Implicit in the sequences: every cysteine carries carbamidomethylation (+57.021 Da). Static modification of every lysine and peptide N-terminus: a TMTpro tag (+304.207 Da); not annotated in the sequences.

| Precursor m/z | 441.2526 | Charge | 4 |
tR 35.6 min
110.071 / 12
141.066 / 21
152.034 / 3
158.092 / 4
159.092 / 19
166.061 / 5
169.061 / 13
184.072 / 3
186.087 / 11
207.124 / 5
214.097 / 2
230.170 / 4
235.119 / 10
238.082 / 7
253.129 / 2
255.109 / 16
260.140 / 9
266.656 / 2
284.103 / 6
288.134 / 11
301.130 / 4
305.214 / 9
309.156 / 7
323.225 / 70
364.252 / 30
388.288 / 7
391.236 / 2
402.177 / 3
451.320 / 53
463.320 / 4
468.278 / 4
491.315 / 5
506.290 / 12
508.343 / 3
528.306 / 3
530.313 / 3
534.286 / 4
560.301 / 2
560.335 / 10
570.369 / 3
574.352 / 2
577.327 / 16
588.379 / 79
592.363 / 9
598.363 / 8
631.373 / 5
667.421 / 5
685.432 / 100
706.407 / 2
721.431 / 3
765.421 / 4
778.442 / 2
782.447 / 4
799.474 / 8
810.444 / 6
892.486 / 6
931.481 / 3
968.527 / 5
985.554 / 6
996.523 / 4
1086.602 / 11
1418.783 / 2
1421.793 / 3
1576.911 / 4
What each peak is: 451.32 [y1], 588.38 [y2], 685.43 [y3], 799.47 [y4], 985.55 [y5], 1086.60 [y6], 577.33 [b3], 570.37 [y2-H2O], 667.42 [y3-H2O], 782.45 [y4-NH3], 968.53 [y5-NH3], 560.30 [b3-NH3], 207.12 [int PH-CO], 235.12 [int PH], 260.14 [int TW-CO], 288.13 [int TW], 301.13 [int WN], 402.18 [int TWN], 110.07 [H immonium], 159.09 [W immonium], 305.21 [tag ion]
Peptide candidates:
* ANSVTWNPHK, confident, 99%
Elemental formula: C67[13C]14H126N18[15N]4O21
Matched intensity: 54%
Neutral mass: 1760.981 Da
Residues whose order the peaks leave open: A1-S3

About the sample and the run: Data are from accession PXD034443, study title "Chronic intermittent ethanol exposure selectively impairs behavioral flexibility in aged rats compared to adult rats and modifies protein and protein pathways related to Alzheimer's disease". The sample comes from Rattus norvegicus. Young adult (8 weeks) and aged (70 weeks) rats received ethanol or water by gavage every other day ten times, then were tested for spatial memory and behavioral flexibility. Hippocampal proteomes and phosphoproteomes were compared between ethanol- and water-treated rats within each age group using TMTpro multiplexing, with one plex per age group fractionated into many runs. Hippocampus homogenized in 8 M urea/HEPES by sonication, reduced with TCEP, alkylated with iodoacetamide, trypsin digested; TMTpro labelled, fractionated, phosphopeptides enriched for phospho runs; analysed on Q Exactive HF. Conditions of this sample: material: hippocampus; time: young adult (8 weeks old at start); tmt mix: ethanol gavage and water gavage rats; fraction: 12. For digestion, trypsin was used. Instrument of acquisition: Q Exactive HF.